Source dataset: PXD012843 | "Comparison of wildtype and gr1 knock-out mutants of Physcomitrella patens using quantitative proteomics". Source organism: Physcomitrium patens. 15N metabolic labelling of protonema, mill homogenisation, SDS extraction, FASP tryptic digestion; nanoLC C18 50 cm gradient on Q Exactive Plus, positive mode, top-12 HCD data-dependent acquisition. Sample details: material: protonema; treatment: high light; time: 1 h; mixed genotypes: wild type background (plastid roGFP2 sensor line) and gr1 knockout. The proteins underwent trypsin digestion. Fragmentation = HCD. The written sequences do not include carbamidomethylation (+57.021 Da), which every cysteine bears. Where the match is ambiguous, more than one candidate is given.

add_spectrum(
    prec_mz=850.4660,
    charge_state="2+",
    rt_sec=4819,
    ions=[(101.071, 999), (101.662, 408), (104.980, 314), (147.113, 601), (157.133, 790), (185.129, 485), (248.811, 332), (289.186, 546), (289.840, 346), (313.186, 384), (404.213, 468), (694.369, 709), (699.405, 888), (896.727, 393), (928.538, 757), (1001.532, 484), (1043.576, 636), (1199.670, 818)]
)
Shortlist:
- ALQSTGVDTKPVVDAAK: 99%
Mods: none
Elemental formula: C73H126N20O26
Theoretical neutral mass: 1698.9152 Da
Precursor mass error: +1.3 ppm
Cleavages seen: 9 of 16
Protein match: Rhodanese domain-containing protein (LOC112291749, A0A2K1JG14)
Measured neutral mass: 1698.917 Da
Residues whose order the peaks leave open: A1-L2, S4-T5, G6-V7, T9-K10, P11-V13
Fragment ions: 101.07 (immonium Q), 147.11 (y1), 157.13 (a2), 185.13 (b2), 289.19 (y3), 313.19 (b3), 404.21 (y4), 694.37 (y14(2+)), 699.41 (y7), 928.54 (y9), 1001.53 (b10), 1043.58 (y10), 1199.67 (y12)